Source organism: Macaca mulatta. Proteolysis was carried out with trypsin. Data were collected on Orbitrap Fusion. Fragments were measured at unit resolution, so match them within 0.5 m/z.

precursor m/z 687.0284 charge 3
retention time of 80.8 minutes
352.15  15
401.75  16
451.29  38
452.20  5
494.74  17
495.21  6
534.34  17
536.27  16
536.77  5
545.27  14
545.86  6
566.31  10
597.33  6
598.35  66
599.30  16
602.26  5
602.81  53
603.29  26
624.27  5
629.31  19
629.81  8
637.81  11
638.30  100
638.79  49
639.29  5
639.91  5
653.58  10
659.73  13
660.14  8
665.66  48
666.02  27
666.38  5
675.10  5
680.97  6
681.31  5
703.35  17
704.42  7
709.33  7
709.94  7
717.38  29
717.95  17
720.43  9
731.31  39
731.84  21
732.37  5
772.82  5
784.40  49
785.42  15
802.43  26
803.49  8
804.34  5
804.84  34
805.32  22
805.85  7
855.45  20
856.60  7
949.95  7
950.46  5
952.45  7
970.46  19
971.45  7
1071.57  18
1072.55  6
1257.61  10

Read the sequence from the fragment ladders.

The precursor ion at m/z 687.0284 carries charge 3+, so its neutral mass is 2058.063 Da.

Reading the y ions from the C-terminus, with water plus a proton (19.018) as the start:
y1 451.29: +432.27 = K(+304.21)
y2 598.35: +147.06 = maybe F, or M(+15.99)
y3 784.40: +186.05 = W
y4 855.45: +71.05 = A
y5 970.46: +115.01 = D
y6 1071.57: +101.11 = T
y7 1257.61: +186.04 = W
Remaining mass between the last y ion and MH+: 801.46 = a gap, left open

b ions read from the N-terminal end; the starting point is a proton (1.007):
b2 566.31: +565.30 = a mass that would fit C(+57.02) + T, or F + N, or M(+15.99) + N, after taking off the terminal +304.21
b3 703.35: +137.04 = H
b4 802.43: +99.08 = V

Combined: [565.30]HVWTDAW[147.06]K(+304.21). These steps give only the mass of each gap.

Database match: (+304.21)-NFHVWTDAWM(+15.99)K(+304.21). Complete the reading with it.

Gap 565.30 -> (+304.21)-NF (565.318)
Gap 147.06 -> M(+15.99) (147.035)
The whole peptide comes to 2058.064 Da, against 2058.063 measured.

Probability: 99%
Peak assignments:
y1 451.29
y2 598.35
y3 784.40
y4 855.45
y5 970.46
y6 1071.57
y7 1257.61
b2 566.31
b3 703.35
b3²⁺ 352.15
b4 802.43
b4²⁺ 401.75
b5²⁺ 494.74
b6²⁺ 545.27
b7²⁺ 602.81
b8²⁺ 638.30
b9²⁺ 731.31
b10²⁺ 804.84
y5-H2O 952.45
y6²⁺ or b6-H2O²⁺ 536.27
y7²⁺ or b8-H2O²⁺ 629.31
y1 iso1 452.20
y2 iso1 599.30
b3 iso1 704.42
b4 iso1 803.49
y4 iso1 856.60